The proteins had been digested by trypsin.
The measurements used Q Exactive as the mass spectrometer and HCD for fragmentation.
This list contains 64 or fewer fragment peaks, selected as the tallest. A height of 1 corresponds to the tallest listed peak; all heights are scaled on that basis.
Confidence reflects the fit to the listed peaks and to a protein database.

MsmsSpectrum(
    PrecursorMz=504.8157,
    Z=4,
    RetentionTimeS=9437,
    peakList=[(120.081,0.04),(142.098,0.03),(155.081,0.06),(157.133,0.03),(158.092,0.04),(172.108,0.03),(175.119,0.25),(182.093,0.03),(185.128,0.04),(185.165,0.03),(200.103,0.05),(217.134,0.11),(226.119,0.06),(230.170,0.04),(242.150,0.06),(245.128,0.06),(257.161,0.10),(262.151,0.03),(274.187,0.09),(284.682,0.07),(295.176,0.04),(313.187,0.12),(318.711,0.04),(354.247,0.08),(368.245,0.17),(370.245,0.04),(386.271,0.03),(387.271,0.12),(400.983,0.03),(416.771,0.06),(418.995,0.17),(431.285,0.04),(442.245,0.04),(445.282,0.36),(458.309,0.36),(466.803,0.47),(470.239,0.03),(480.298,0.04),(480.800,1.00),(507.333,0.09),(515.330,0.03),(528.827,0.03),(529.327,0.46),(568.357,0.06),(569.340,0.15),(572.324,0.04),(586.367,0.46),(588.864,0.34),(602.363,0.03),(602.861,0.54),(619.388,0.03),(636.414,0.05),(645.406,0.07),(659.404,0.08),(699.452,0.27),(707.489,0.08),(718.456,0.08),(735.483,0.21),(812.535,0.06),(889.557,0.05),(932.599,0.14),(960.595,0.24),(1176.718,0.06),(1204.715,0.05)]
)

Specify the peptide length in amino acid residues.
16 residues long.

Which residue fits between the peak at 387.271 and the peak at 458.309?
The residue matching the gap of 71.038 is alanine (A), residue mass 71.037.

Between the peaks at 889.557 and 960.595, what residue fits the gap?
The gap equals 71.038 and corresponds to alanine (A), which has a residue mass of 71.037.

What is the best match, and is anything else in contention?
(tmt)-RHLVPGAPFLLQALVR, 0.99

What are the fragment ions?
120.081	imm. F
155.081	int PG
157.133	int AL-CO
158.092	y1-NH3+
172.108	int QA-CO
175.119	y1+
185.128	int AL
200.103	int QA
217.134	int PF-CO
226.119	int PGA
230.170	cleaved tag
242.150	int LQ
245.128	int PF
257.161	y2-NH3+
274.187	y2+
313.187	int LQA
318.711	b3++
368.245	b4++
370.245	y3-NH3+
386.271	b1+
387.271	y3+
416.771	b5++
445.282	b6++
458.309	y4+
470.239	int PGAPF
480.800	b7++
528.827	y9++
529.327	b8++
569.340	y5-NH3+
586.367	y5+
602.861	b9++
619.388	b3-NH3+
636.414	b3+
659.404	b10++
699.452	y6+
707.489	a4+
718.456	b4-NH3+
735.483	b4+
812.535	y7+
889.557	b6+
932.599	a7+
960.595	b7+
1176.718	a9+
1204.715	b9+

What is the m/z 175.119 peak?
m/z 175.119 is due to y1+, that is, the last residue (R), charge 1+.

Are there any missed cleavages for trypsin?
The number of missed sites is 1: after R1.

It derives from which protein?
Complement C4-A (C4A, P0C0L4), residues 376 to 391 (other genes whose proteins hold it: 1).